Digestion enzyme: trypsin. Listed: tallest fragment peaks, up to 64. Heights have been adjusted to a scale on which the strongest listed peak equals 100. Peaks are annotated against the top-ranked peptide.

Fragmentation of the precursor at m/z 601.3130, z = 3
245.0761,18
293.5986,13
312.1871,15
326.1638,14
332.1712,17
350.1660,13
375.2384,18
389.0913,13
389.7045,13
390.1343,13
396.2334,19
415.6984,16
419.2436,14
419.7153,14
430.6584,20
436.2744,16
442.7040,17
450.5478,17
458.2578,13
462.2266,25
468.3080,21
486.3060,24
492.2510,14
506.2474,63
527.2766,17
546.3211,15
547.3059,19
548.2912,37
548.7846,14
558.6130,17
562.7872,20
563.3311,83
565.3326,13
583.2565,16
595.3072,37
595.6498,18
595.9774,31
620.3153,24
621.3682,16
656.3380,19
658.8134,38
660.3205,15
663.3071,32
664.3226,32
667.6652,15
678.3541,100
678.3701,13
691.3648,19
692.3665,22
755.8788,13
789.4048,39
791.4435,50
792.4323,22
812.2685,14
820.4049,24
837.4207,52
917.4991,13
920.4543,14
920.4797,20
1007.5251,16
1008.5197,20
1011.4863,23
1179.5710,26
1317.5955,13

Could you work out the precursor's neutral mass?
From (m/z − 1.00728) × 3 we get 1800.917 Da.

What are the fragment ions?
mz,ion
563.3311,y4
678.3541,y5
791.4435,y6
920.4797,y7
1007.5251,y8
1179.5710,y10
658.8134,y11^2
837.4207,y14^2
558.6130,y14^3
486.3060,b4
312.1871,b5^2
1011.4863,b9
506.2474,b9^2
562.7872,b10^2
620.3153,b11^2
389.7045,b7-NH3^2
595.3072,precursor-H2O^3
1008.5197,y8 13C

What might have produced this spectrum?
1. KPLFHGDSEIDQLFR (confidence 0.99)